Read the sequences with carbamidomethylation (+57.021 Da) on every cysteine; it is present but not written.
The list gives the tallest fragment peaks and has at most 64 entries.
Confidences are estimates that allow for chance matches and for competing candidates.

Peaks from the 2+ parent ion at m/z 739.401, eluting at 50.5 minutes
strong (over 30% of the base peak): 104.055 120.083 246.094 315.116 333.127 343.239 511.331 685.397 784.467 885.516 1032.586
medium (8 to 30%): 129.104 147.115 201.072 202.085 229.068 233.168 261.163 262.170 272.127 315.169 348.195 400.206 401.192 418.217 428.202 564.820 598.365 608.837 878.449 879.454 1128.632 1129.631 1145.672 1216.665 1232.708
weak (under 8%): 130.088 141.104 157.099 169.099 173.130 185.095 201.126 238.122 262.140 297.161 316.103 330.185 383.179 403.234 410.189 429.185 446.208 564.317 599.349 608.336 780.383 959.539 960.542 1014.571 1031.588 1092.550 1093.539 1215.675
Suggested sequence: MNSLFTVSSPAPVK
Match probability: 0.99
Modified residues: none; Elemental formula: C66H108N16O20S; Calculated mass: 1476.7647 Da; Share of listed intensity explained: 82%; Protein's organism: Carnobacterium divergens
What each peak is: 104.055 is Imm-M; 120.083 is Imm-F; 129.104 is y1-H2O; 130.088 is y1-NH3; 141.104 is PA-CO internal; 147.115 is y1; 157.099 is SP-CO internal; 169.099 is PA internal; 173.130 is SL-CO internal; 185.095 is SP internal; 201.126 is SL internal; 202.085 is NS internal; 229.068 is b2-NH3; 233.168 is LF-CO internal; 246.094 is b2; 261.163 is LF internal; 272.127 is SSP internal; 297.161 is NSL-H2O internal; 315.116 is b3-H2O; 315.169 is NSL internal; 316.103 is b3-NH3; 330.185 is SLF-H2O internal; 333.127 is b3; 343.239 is y3; 348.195 is SLF internal; 418.217 is a4; 428.202 is b4-H2O; 429.185 is b4-NH3; 446.208 is b4; 511.331 is y5; 598.365 is y6; 685.397 is y7; 784.467 is y8; 885.516 is y9; 1014.571 is y10-H2O; 1032.586 is y10; 1145.672 is y11; 1215.675 is y12-NH3; 1232.708 is y12

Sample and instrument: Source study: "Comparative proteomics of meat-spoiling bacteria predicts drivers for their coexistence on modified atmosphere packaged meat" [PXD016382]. Conditions of this sample: material: bacterial cells; medium: meat simulation medium; time: exponential growth phase. The digest was prepared with trypsin. For these measurements the instrument was Q Exactive HF-X and fragmentation was done by HCD.